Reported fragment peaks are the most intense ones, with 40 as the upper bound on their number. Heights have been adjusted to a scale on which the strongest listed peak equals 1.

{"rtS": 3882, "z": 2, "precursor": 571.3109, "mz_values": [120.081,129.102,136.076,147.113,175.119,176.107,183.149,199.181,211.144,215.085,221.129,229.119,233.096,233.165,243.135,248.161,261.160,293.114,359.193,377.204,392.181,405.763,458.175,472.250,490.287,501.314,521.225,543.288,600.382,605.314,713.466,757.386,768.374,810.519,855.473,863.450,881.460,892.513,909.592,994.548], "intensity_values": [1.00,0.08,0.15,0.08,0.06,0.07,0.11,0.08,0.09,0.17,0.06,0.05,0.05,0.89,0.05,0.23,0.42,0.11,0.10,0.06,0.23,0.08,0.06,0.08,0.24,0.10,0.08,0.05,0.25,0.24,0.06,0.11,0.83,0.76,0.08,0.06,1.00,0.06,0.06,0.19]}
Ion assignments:
147.113 → y1+
248.161 → y2+
377.204 → y3+
490.287 → y4+
605.314 → y5+
768.374 → y6+
881.460 → y7+
994.548 → y8+
261.160 → b2+
129.102 → y1-H2O+
359.193 → y3-H2O+
863.450 → y7-H2O+
233.165 → a2+
229.119 → int DL
243.135 → int LE
392.181 → int IYD
521.225 → int YDLE
120.081 → Imm-F
136.076 → Imm-Y
Call: FLIYDLETK
Certainty: 99%
Modified residues: none | Theoretical neutral mass: 1140.6067 Da | Precursor error: +0.5 ppm | Explained intensity: 70% | Cleavages seen: 8 of 8 | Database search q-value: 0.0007 | Measured neutral mass: 1140.607 Da | Order not shown by the fragments: none

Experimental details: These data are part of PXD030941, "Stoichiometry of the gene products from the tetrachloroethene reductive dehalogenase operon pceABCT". Proteins were digested with trypsin. Mass spectrometer: Orbitrap Exploris 480.